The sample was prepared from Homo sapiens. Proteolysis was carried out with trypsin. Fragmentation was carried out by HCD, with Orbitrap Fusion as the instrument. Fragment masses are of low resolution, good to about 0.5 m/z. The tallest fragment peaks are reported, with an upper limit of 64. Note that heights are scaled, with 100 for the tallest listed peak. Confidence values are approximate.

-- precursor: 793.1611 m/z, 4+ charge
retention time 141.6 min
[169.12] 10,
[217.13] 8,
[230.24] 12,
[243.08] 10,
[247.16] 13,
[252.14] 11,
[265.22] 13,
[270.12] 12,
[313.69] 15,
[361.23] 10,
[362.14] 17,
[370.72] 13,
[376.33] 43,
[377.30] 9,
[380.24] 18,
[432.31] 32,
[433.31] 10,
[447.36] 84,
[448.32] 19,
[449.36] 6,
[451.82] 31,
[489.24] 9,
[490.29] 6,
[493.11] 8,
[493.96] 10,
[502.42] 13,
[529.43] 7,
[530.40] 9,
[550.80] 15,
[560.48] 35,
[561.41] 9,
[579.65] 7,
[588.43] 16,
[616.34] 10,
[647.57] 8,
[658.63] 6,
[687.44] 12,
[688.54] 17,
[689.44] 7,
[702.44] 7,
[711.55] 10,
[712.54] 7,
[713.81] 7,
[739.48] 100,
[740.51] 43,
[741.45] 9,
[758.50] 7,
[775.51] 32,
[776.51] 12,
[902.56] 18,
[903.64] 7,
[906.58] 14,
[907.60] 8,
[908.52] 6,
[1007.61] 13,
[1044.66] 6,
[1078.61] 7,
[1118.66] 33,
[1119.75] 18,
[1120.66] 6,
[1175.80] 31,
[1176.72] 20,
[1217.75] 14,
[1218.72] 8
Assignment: (+229.16)-MAPPIYTDVLEFDDGTPATMSQIAK(+229.16) 99%
PTMs: a TMT 6/10/11-plex tag on the N-terminus and a TMT 6/10/11-plex tag on K25
Calculated mass: 3168.6129 Da
Explained intensity: 72%
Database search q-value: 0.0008
Protein match: Cytochrome c1, heme protein, mitochondrial (CYC1, P08574)
Taxon: Homo sapiens
Measured neutral mass: 3168.615 Da
Specificity: one end was not made by the enzyme
Stretches of unproven order: L10-T16
Identified fragments:
[169.12] 10 ?,
[217.13] 8 ?,
[230.24] 12 ?,
[243.08] 10 ?,
[247.16] 13 ?,
[252.14] 11 ?,
[265.22] 13 b3++,
[270.12] 12 ?,
[313.69] 15 b4++,
[361.23] 10 b1+,
[362.14] 17 ?,
[370.72] 13 ?,
[376.33] 43 y1+,
[377.30] 9 y1+ M+1,
[380.24] 18 ?,
[432.31] 32 b2+,
[433.31] 10 b2+ M+1,
[447.36] 84 y2+,
[448.32] 19 y2+ M+1,
[449.36] 6 ?,
[451.82] 31 b6++,
[489.24] 9 ?,
[490.29] 6 ?,
[493.11] 8 ?,
[493.96] 10 ?,
[502.42] 13 b7++,
[529.43] 7 b3+,
[530.40] 9 ?,
[550.80] 15 ?,
[560.48] 35 y3+,
[561.41] 9 y3+ M+1,
[579.65] 7 ?,
[588.43] 16 y9++,
[616.34] 10 ?,
[647.57] 8 ?,
[658.63] 6 ?,
[687.44] 12 ?,
[688.54] 17 y4+,
[689.44] 7 y4+ M+1,
[702.44] 7 ?,
[711.55] 10 ?,
[712.54] 7 ?,
[713.81] 7 ?,
[739.48] 100 b5+,
[740.51] 43 b5+ M+1,
[741.45] 9 ?,
[758.50] 7 y5-NH3+,
[775.51] 32 y5+,
[776.51] 12 y5+ M+1,
[902.56] 18 b6+,
[903.64] 7 b6+ M+1,
[906.58] 14 y6+,
[907.60] 8 y6+ M+1,
[908.52] 6 ?,
[1007.61] 13 y7+,
[1044.66] 6 ?,
[1078.61] 7 y8+,
[1118.66] 33 b8+,
[1119.75] 18 b8+ M+1,
[1120.66] 6 ?,
[1175.80] 31 y9+,
[1176.72] 20 y9+ M+1,
[1217.75] 14 b9+,
[1218.72] 8 b9+ M+1